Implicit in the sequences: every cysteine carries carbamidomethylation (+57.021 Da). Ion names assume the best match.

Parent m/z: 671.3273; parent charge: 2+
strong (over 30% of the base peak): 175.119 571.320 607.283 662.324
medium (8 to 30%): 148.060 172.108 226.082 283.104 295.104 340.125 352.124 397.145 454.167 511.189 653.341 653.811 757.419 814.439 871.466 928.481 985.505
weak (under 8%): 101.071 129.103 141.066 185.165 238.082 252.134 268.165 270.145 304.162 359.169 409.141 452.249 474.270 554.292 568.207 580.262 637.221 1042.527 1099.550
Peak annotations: no ion series assigned
Potential peptides: unidentified

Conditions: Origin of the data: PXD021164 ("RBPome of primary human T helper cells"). The sample derives from Homo sapiens. Protein digestion was performed with trypsin. The spectra come from Q Exactive HF, and fragmentation was by HCD.